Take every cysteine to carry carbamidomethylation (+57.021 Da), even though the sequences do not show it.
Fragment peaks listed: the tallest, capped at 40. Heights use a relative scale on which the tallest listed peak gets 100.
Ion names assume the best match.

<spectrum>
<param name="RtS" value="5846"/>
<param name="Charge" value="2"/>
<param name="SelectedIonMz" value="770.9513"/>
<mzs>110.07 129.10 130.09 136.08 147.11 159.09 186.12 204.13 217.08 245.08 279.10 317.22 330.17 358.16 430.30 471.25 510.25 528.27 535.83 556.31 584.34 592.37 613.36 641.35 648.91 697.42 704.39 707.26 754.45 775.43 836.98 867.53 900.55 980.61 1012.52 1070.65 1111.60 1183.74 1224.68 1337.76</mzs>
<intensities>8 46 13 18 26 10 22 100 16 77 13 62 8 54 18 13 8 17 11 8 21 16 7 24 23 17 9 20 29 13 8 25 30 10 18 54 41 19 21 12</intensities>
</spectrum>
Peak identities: 147.11 -> y1 +K, 204.13 -> y2 +G, 317.22 -> y3 +I, 430.30 -> y4 +I, 900.55 -> y8, 1070.65 -> y10 +GL, 535.83 -> y10^2, 1183.74 -> y11 +L, 592.37 -> y11^2, 648.91 -> y12^2 +L, 245.08 -> b2 +DE, 358.16 -> b3 +L, 528.27 -> b5 +LG, 641.35 -> b6 +L, 1012.52 -> b9 +KEN, 1111.60 -> b10 +V, 556.31 -> b10^2, 1224.68 -> b11 +I, 1337.76 -> b12 +I, 129.10 -> y1-H2O, 130.09 -> y1-NH3, 186.12 -> y2-H2O, 754.45 -> y7-H2O, 510.25 -> b5-H2O, 217.08 -> a2, 330.17 -> a3, 613.36 -> a6, 471.25 -> int(KENV)
Peptide: DELLGLKENVIIGK [0.99]
Modified residues: none | Elemental formula: C69H121N17O22 | Bonds covered: 10 of 13 | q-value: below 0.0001 | Protein match: DNA-directed RNA polymerase subunit beta' (rpoC, A0ABM5M3F4) | Position in protein: 1156-1169 | Stretches of unproven order: D1-E2, K7-N9

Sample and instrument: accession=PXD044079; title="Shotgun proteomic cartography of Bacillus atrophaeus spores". Sample: Bacillus atrophaeus ATCC 9372. Protease for the digest: trypsin. Instrument used: Q Exactive HF.